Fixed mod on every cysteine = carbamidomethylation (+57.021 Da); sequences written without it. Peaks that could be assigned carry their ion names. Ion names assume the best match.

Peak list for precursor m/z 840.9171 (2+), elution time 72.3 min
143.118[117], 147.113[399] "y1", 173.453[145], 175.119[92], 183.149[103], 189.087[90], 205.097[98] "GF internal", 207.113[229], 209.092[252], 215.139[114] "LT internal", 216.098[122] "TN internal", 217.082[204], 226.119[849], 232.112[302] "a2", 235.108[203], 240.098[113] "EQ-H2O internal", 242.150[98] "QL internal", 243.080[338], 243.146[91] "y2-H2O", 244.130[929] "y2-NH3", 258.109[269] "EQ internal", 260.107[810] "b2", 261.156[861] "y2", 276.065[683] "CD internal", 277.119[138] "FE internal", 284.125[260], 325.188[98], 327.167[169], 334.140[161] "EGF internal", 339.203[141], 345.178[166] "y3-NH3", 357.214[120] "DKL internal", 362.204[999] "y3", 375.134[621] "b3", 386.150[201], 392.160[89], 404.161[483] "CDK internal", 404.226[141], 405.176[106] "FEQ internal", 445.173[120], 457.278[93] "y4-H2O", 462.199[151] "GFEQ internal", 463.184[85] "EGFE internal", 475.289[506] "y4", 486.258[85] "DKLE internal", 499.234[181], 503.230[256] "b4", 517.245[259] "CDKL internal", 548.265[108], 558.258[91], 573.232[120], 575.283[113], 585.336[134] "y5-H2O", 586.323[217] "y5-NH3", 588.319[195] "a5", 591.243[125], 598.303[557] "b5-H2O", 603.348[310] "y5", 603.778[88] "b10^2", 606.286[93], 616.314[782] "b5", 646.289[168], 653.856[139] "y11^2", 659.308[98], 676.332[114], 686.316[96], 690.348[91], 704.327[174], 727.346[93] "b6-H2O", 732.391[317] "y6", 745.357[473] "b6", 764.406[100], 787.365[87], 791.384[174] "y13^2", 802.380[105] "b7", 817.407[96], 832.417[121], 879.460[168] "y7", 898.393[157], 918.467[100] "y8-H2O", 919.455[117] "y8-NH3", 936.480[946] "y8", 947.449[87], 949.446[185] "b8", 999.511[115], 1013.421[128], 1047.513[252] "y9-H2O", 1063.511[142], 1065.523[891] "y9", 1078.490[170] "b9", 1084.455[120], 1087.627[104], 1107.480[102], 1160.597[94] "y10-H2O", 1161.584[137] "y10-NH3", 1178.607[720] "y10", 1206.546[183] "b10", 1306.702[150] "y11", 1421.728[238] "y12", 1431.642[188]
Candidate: VCDKLEGFEQLTNK
Confidence in the match: confident, 99%
Mods: only the fixed ones
Calculated monoisotopic mass: 1679.8189 Da
Matched intensity: 71%
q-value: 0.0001
Source protein: ParB/Sulfiredoxin domain-containing protein (HMPREF0397_1791, D5RF06)
Residues: 306-319
Organism: Fusobacterium nucleatum
Order not fixed by the main ion series: none

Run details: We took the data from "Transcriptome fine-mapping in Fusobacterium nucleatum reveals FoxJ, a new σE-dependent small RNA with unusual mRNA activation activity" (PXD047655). The sample comes from Fusobacterium nucleatum subsp. nucleatum ATCC 23726. The sample: strain: ATCC 23726; material: cells; genome: NZ_CP028109.1. The peptides result from digestion with trypsin. Spectra were acquired by HCD fragmentation; the instrument was Orbitrap Fusion.